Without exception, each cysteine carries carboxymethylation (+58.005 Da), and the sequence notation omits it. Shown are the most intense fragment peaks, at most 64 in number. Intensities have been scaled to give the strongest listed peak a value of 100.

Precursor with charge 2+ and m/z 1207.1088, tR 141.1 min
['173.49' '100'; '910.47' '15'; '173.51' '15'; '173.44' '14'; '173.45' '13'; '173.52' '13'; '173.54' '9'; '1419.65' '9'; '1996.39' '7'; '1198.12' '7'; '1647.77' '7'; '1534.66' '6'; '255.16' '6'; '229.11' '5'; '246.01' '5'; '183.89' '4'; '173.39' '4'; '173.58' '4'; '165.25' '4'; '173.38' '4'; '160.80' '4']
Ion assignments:
- y12, 1419.65
- y13, 1534.66
- y14, 1647.77
- precursor-18^2, 1198.12
Rank 1: QLGIIQLLDPEDVFTENPDEK, low, 60%
Observed mass: 2412.203 Da

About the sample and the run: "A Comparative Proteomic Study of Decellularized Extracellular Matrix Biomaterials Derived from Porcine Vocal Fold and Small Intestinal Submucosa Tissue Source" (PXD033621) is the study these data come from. Material from Sus scrofa was analysed. Sample details: material: vocal fold; treatment: native (not decellularized). Proteins were proteolysed with trypsin. The mass spectrometer used for acquisition was Orbitrap Fusion.